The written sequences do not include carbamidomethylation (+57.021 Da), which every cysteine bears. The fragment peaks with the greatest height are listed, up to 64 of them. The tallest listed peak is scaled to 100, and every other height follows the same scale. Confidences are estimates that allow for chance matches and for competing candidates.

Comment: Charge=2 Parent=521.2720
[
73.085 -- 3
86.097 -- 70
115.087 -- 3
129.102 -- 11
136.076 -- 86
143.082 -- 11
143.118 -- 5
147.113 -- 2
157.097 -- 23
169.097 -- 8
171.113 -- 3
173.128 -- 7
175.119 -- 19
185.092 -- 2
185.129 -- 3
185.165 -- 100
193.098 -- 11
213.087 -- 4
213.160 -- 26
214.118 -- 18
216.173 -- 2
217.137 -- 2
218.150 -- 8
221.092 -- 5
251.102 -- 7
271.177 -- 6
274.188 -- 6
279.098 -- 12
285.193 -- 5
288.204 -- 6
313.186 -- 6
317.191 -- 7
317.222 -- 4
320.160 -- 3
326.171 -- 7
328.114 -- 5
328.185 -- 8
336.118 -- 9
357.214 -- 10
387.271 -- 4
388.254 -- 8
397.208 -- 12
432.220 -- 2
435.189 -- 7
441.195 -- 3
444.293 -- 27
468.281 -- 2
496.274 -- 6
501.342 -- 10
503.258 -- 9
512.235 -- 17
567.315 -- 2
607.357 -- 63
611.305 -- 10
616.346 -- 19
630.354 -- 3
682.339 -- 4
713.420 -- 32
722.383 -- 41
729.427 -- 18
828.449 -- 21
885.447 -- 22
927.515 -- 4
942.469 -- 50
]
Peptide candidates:
1. VGYDYGVIR (0.99)
Molecular formula: C48H72N12O14
Monoisotopic mass: 1040.5291 Da
Error: +0.3 ppm
Share of listed intensity explained: 52%
Backbone bonds with an ion: 8 of 8
Protein match: Ribosome hibernation promoting factor (hpf, Q0RR58)
Protein's organism: Frankia alni
Observed mass: 1040.529 Da
Fragment assignments: 175.119 (y_1), 288.204 (y_2), 387.271 (y_3), 444.293 (y_4), 607.357 (y_5), 722.383 (y_6), 885.447 (y_7), 942.469 (y_8), 157.097 (b_2), 320.160 (b_3), 435.189 (b_4), 271.177 (y_2-NH3), 129.102 (a_2), 193.098 (internal GY-CO), 221.092 (internal GY), 251.102 (internal YD-CO), 279.098 (internal YD), 336.118 (internal GYD), 86.097 (L/I immonium), 136.076 (Y immonium)
Likely interfering peptide: LVDPDLAVAK (2+, m/z 520.80): 147.113 (y_1), 213.160 (b_2), 218.150 (y_2), 328.185 (b_3), 388.254 (y_4), 501.342 (y_5), 713.420 (y_7), 828.449 (y_8), 927.515 (y_9)

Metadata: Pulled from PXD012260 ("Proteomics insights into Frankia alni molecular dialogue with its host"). The specimen is from Frankia alni ACN14a. Sample details: strain: ACN14a. Digest: trypsin. Source instrument: Q Exactive.